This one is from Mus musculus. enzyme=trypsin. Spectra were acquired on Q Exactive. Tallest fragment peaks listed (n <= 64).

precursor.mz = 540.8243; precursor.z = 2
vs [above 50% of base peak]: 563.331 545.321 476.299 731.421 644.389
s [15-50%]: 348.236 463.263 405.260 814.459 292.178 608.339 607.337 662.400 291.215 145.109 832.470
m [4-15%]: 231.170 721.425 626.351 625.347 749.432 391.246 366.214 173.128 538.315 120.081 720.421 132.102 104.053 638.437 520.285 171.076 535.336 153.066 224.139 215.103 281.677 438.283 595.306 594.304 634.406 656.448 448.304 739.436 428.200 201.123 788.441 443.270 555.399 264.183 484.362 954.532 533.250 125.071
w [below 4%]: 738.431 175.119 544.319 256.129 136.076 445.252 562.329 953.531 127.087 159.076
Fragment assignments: 120.081 imm. F; 132.102 y1; 145.109 intact tag; 159.076 int. AS; 173.128 int. TV-28; 201.123 int. TV; 231.170 y2; 264.183 a1; 292.178 b1; 405.260 b2; 448.304 a3; 476.299 b3; 535.336 a4; 545.321 b4-18; 563.331 b4; 634.406 a5; 644.389 b5-18; 662.400 b5; 731.421 b6-18; 749.432 b6; 832.470 b7-18
Sequence: [iTRAQ4plex]-FLASVSTVL
Assignment confidence: tentative, 50%
Competing matches: [iTRAQ4plex]-FIASVSTVL [tentative, 50%]
The sequence fits with Ile and with Leu.
Precursor neutral mass: 1079.634 Da